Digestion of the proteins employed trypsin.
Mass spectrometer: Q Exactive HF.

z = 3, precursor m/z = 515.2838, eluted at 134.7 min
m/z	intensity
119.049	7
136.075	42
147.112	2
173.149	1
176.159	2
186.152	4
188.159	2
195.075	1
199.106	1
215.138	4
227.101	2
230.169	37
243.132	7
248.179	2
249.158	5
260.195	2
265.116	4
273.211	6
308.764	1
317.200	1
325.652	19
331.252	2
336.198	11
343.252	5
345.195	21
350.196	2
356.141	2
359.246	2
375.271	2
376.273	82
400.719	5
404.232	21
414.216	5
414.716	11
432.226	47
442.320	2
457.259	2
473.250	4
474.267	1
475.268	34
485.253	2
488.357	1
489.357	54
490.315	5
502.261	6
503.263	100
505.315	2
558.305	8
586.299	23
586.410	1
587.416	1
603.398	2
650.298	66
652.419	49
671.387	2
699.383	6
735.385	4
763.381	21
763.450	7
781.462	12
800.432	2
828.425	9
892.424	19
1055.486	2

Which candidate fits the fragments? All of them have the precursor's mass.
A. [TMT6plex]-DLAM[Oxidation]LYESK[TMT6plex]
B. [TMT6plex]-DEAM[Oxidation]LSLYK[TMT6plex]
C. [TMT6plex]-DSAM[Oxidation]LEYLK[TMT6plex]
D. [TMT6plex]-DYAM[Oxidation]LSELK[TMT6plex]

Choose C, [TMT6plex]-DSAM[Oxidation]LEYLK[TMT6plex]. Matched ions (b and y): 2 for A, 4 for B, 11 for C and 4 for D.

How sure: very high, 99%
Annotated peaks: 136.08 (immonium Y) | 215.14 (int. LE-CO) | 230.17 (cleaved tag) | 243.13 (int. LE) | 317.20 (a1) | 345.20 (b1) | 359.25 (y1-NH3) | 376.27 (y1) | 404.23 (a2) | 414.22 (b2-H2O) | 432.23 (b2) | 475.27 (a3) | 485.25 (b3-H2O) | 489.36 (y2) | 503.26 (b3) | 586.30 (b4-CH4SO) | 650.30 (b4) | 652.42 (y3) | 699.38 (b5-CH4SO) | 735.39 (a5) | 763.38 (b5) | 763.45 (y4-H2O) | 781.46 (y4) | 828.43 (b6-CH4SO) | 892.42 (b6) | 1055.49 (b7)